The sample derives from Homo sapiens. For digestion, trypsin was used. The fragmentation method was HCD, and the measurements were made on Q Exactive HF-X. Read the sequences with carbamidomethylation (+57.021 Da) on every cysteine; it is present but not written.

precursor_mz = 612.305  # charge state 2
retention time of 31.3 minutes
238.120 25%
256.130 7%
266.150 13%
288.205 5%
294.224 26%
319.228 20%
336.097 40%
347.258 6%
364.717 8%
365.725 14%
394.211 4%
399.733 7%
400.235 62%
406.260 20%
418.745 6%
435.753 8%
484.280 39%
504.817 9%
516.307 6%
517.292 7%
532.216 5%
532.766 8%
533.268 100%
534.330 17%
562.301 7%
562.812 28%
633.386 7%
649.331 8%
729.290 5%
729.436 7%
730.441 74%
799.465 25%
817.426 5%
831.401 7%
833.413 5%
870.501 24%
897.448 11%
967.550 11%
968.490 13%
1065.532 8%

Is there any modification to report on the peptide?
Yes, report phosphorylation on S5 and a SILAC label on K12.

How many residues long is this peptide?
Residues: 12.

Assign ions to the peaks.
533.268 -> y10^2; 730.441 -> y7; 400.235 -> y8-H3PO4^2; 336.097 -> int PAS[Phospho]; 484.280 -> y10-H3PO4^2; 799.465 -> y8-H3PO4; 238.120 -> b3-H2O; 870.501 -> y9-H3PO4; 406.260 -> y4; 319.228 -> y3; 365.725 -> y7^2; 967.550 -> y10-H3PO4; 897.448 -> y8; 435.753 -> y9-H3PO4^2; 1065.532 -> y10; 256.130 -> b3; 517.292 -> y5-NH3; 633.386 -> y6; 516.307 -> y5-H2O; 532.216 -> int PAS[Phospho]PV

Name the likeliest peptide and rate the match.
  SAPAS[Phospho]PVQSPAK[Label:2H(4)], 0.99

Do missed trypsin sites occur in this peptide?
Missed sites: 0.